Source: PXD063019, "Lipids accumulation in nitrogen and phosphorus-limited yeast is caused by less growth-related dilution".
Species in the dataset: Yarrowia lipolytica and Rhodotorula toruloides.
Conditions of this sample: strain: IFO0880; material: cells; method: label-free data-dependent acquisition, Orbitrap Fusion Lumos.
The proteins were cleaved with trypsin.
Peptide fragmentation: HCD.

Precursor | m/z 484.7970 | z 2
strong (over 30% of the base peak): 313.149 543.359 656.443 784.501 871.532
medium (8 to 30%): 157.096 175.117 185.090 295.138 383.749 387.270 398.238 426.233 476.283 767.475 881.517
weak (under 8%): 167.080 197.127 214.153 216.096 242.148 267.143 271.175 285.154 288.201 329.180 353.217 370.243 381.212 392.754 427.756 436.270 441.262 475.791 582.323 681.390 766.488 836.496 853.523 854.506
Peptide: PSQIGVVLR
Estimated probability: 0.99
Lower-ranked matches: none
Chemical formula: C43H77N13O12 | Theoretical neutral mass: 967.5815 Da | Precursor mass error: -2.1 ppm | Intensity explained: 94% | Cleavage: one end was not made by the enzyme
Marked peaks:
157.096 a2
167.080 b2-H2O
175.117 y1
185.090 b2
214.153 internal QI-CO
216.096 internal SQ
242.148 internal QI
271.175 y2-NH3
285.154 a3
288.201 y2
295.138 b3-H2O
313.149 b3
329.180 internal SQI
370.243 y3-NH3
387.270 y3
392.754 y7^2
398.238 a4
426.233 b4
427.756 y8-NH3^2
436.270 y8^2
475.791 parent-H2O^2
476.283 parent-NH3^2
543.359 y5
582.323 b6
656.443 y6
681.390 b7
767.475 y7-NH3
784.501 y7
853.523 y8-H2O
854.506 y8-NH3
871.532 y8